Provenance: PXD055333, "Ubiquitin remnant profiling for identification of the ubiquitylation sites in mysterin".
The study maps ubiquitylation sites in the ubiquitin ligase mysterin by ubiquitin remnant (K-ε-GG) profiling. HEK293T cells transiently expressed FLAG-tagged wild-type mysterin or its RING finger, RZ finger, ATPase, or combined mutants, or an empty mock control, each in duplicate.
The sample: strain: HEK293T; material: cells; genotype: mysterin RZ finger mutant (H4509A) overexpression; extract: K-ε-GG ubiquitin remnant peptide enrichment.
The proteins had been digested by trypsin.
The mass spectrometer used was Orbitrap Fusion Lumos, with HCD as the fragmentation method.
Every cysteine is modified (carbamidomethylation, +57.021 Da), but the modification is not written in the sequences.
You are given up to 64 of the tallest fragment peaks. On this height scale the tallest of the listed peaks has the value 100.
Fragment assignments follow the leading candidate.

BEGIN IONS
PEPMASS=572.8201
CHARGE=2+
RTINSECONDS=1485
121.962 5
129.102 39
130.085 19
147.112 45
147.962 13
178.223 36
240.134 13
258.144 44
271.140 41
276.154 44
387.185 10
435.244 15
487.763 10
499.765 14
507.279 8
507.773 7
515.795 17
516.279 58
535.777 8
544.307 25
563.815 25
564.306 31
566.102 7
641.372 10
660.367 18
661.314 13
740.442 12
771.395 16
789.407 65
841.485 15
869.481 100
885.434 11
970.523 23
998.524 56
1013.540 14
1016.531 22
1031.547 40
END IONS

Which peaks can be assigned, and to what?
147.11 [y1] | 276.15 [y2] | 660.37 [y5] | 789.41 [y6] | 1031.55 [y7] | 516.28 [y7(2+)] | 641.37 [b4] | 740.44 [b5] | 869.48 [b6] | 435.24 [b6(2+)] | 998.52 [b7] | 499.77 [b7(2+)] | 129.10 [y1-H2O] | 130.09 [y1-NH3] | 258.14 [y2-H2O] | 387.19 [y3-H2O] | 771.40 [y6-H2O] | 1013.54 [y7-H2O] | 841.49 [a6] | 970.52 [a7] | 563.82 [precursor-H2O(2+)] | 564.31 [precursor-NH3(2+)]

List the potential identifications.
IK(+114.04)ERVEEK (confidence 0.99)

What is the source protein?
Ubiquitin-like protein NEDD8 (NEDD8, Q15843), residues 26 to 33.

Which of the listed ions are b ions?
b4, b5, b6 and b7.